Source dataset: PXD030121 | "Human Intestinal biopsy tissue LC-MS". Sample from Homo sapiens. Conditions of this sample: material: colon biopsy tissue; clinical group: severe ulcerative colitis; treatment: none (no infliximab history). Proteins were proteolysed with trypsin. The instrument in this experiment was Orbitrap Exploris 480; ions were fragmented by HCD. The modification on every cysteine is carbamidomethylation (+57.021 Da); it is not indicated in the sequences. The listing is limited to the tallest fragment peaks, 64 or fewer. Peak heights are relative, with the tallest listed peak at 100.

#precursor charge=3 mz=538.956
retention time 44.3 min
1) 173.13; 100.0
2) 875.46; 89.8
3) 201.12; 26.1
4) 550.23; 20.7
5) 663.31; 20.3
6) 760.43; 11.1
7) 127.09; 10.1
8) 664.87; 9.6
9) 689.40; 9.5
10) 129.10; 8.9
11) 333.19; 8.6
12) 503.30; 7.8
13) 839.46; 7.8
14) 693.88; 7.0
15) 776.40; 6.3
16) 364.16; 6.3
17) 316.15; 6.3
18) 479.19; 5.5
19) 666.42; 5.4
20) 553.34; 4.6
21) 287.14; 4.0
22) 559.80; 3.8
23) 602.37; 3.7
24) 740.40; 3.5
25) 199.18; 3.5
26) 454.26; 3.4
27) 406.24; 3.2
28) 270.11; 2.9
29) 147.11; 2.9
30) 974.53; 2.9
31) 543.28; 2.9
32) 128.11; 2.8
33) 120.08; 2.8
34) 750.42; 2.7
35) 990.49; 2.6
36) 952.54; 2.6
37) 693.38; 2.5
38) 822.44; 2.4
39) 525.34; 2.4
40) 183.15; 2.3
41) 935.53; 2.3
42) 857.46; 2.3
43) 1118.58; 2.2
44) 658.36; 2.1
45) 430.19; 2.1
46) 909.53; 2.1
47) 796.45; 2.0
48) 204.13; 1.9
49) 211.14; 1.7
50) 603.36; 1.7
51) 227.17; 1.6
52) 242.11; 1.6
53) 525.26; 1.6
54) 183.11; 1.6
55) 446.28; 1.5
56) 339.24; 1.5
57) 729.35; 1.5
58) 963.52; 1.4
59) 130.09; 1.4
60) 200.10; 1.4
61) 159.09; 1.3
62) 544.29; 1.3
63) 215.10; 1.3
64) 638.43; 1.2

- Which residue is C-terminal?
  The residue is lysine (K).

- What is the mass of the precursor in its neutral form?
  Computed: 1613.846 Da. Method: (m/z − 1.00728) × 3.

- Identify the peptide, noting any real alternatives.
  DK[Carbamyl]PLKDVIIADCGK
Est. probability: 90%

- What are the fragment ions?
  129.10: y1-H2O | 130.09: y1-NH3 | 147.11: y1 | 183.15: internal PL-CO | 199.18: internal II-CO | 204.13: y2 | 211.14: internal PL | 215.10: internal DV | 227.17: internal II | 270.11: b2-NH3 | 287.14: b2 | 339.24: internal PLK | 364.16: y3 | 454.26: internal PLKD | 479.19: y4 | 550.23: y5 | 553.34: internal PLKDV | 559.80: y10++ | 663.31: y6 | 664.87: y12++ | 666.42: internal PLKDVI | 740.40: b6 | 750.42: y13++ | 776.40: y7 | 822.44: b7-NH3 | 839.46: b7 | 857.46: y8-H2O | 875.46: y8 | 952.54: b8 | 990.49: y9 | 1118.58: y10

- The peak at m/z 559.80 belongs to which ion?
  The signal at m/z 559.80 is annotated y10++: the last 10 residues (KDVIIADCGK), charge 2+.